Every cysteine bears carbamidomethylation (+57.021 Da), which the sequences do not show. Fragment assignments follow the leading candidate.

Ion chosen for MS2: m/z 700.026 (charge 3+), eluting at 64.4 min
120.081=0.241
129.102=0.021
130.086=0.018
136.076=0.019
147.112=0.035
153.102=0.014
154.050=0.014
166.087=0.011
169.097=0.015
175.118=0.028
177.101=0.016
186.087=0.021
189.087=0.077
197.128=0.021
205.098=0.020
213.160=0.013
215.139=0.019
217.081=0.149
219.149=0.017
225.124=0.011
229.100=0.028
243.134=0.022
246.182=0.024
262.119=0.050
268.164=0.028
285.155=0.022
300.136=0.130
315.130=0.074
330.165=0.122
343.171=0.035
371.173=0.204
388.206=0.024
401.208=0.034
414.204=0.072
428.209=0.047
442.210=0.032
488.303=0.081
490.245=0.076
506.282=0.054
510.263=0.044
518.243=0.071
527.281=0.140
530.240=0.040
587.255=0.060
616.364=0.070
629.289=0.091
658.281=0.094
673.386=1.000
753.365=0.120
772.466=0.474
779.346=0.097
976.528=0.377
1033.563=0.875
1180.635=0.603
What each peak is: 147.11 = y1 +K | 246.18 = y2 +V | 488.30 = y4 +EI | 616.36 = y5 +Q | 673.39 = y6 +G | 1033.56 = y10 | 1180.64 = y11 +F | 217.08 = b2 +SE | 330.17 = b3 +I | 401.21 = b4 +A | 629.29 = b6 +PM | 129.10 = y1-18 | 130.09 = y1-17 | 753.37 = b8-18 | 189.09 = a2 | 169.10 = int. AP | 177.10 = int. FG-28 | 186.09 = int. GQ | 205.10 = int. FG | 213.16 = int. IV | 215.14 = int. EI-28 | 225.12 = int. EI-18 | 229.10 = int. PM | 243.13 = int. EI | 262.12 = int. FGG | 285.16 = int. VGQ | 300.14 = int. APM | 315.13 = int. GQE | 371.17 = int. APMA | 518.24 = int. PMAAF | 120.08 = Imm-F
Possible peptides: {"SEIAPMAAFFGGFVGQEIVK": "very high"}
Mods: none; Calculated mass: 2097.0605 Da; Share of listed intensity explained: 70%; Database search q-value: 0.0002; Observed mass: 2097.056 Da; Order taken from the database: S1-E2, P5-M6, A7-F9, G11-V14, E17-I18

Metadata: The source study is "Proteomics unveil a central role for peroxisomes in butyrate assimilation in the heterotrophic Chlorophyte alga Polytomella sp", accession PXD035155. Origin (species): Polytomella sp. SAG 198.80. Recorded for this sample: strain: SAG 198.80; material: cells; medium: HBP medium with butyrate (1 gC/L); time: exponential growth phase. Digestion enzyme: trypsin. Instrument for these spectra: Q Exactive HF.